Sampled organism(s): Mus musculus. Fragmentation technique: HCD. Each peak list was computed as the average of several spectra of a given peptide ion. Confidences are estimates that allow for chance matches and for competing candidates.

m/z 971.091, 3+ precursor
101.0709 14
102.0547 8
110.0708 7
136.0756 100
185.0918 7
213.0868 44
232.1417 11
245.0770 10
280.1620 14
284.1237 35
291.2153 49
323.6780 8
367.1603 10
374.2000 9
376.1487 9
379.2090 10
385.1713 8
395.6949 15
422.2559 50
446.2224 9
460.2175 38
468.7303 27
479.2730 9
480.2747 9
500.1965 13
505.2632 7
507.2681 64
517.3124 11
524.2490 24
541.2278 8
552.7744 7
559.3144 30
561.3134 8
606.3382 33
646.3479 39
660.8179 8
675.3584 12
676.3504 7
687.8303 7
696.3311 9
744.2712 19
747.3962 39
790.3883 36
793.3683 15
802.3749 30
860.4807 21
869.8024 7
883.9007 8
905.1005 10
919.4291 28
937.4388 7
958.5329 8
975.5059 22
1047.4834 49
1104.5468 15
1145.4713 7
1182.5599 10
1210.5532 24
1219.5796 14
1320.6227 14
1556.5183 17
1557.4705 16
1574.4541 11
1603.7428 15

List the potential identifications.
  [iTRAQ4plex]-SFQVS[Phospho]DEQYPDATDEDLTSHMK[iTRAQ4plex] (0.99)

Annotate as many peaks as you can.
Imm-Q 101.0709
Imm-E 102.0547
Imm-H 110.0708
Imm-Y 136.0756
int PD-CO 185.0918
int PD 213.0868
b1 232.1417
int DE 245.0770
y3++ 280.1620
int PDA 284.1237
y1 291.2153
y4++ 323.6780
y5++ 374.2000
int YPD 376.1487
b2 379.2090
int PDAT 385.1713
y2 422.2559
a3 479.2730
int PDATD 500.1965
b3 507.2681
y8++ 552.7744
y3 559.3144
b4 606.3382
y4 646.3479
y10++ 660.8179
b5-H3PO4 675.3584
b5-H3PO4 iso1 676.3504
y11++ 696.3311
y5 747.3962
b6-H3PO4 790.3883
y13-H2O++ 793.3683
y13++ 802.3749
y6 860.4807
y14++ 883.9007
b7-H3PO4 919.4291
y7 975.5059
b8-H3PO4 1047.4834
y8 1104.5468
b8 1145.4713
b9-H3PO4 1210.5532
y9 1219.5796
y10 1320.6227
y13 1603.7428

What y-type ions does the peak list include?
y1, y2, y3, y4, y5, y6, y7, y8, y9, y10, y11, y13 and y14.

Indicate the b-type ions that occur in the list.
b1, b2, b3, b4 and b8.

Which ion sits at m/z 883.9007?
The ion observed at m/z 883.9007 is y14++. It represents the last 14 residues (YPDATDEDLTSHMK), charge 2+.